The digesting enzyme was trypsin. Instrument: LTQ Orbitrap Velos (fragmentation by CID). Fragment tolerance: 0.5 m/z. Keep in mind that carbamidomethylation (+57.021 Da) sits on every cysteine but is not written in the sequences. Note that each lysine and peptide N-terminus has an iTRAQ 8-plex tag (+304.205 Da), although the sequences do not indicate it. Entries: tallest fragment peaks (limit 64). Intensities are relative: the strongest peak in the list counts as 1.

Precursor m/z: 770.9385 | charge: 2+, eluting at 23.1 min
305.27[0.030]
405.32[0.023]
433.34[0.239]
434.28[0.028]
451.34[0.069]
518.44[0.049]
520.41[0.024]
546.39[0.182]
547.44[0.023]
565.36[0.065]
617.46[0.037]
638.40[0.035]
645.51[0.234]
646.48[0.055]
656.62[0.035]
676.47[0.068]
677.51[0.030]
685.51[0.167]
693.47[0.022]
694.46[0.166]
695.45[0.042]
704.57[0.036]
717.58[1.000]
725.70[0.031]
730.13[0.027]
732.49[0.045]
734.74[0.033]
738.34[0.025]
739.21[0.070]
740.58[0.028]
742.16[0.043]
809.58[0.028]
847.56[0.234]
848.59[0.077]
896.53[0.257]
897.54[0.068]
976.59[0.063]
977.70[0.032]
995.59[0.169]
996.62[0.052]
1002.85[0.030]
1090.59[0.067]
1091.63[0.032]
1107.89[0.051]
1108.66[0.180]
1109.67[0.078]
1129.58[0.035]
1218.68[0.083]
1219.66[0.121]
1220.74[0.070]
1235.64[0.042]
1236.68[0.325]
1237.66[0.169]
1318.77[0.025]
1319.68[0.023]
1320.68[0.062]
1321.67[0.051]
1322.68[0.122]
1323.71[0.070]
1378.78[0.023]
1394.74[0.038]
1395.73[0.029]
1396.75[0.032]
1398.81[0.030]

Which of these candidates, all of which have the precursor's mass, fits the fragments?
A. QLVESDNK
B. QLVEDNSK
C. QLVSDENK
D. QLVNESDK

C (QLVSDENK).

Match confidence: 99%
Peak annotations:
433.34: b1
451.34: y1
518.44: a2
546.39: b2
565.36: y2
617.46: a3
645.51: b3
646.48: b3 M+1
676.47: y3-H2O
694.46: y3
695.45: y3 M+1
732.49: b4
809.58: y4
847.56: b5
848.59: b5 M+1
896.53: y5
897.54: y5 M+1
976.59: b6
977.70: b6 M+1
995.59: y6
996.62: y6 M+1
1090.59: b7
1108.66: y7
1109.67: y7 M+1